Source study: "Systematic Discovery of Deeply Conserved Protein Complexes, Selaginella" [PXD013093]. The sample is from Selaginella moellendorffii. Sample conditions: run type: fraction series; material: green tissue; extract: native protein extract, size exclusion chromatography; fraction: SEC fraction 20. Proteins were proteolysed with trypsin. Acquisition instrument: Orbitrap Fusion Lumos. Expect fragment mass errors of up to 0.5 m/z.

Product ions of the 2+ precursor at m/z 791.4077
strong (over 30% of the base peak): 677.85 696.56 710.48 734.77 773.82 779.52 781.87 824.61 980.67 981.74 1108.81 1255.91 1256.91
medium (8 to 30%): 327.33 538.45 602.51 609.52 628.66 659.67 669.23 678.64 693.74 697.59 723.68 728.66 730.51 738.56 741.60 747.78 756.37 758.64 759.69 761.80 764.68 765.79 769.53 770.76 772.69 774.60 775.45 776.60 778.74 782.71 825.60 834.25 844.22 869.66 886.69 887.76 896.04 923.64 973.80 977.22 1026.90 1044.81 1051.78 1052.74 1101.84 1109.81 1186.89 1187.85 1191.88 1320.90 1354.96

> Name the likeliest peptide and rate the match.
NLVFQGVQSAFESR
Match confidence: 99%

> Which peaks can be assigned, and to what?
538.45 → y4
609.52 → y5
696.56 → y6
824.61 → y7
923.64 → y8
980.67 → y9
1108.81 → y10
1255.91 → y11
628.66 → y11++
1354.96 → y12
677.85 → y12++
734.77 → y13++
327.33 → b3
602.51 → b5
659.67 → b6
758.64 → b7
886.69 → b8
973.80 → b9
1044.81 → b10
1191.88 → b11
1320.90 → b12
741.60 → b7-NH3
869.66 → b8-NH3
697.59 → y6 13C
759.69 → b7 13C
825.60 → y7 13C
887.76 → b8 13C
981.74 → y9 13C
1109.81 → y10 13C
1256.91 → y11 13C

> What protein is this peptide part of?
Peptidase C14 caspase domain-containing protein (SELMODRAFT_152567, D8S4X0), residues 178 to 191.

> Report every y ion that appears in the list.
y4, y5, y6, y7, y8, y9, y10, y11, y12 and y13.

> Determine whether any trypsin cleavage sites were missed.
Missed cleavages: none.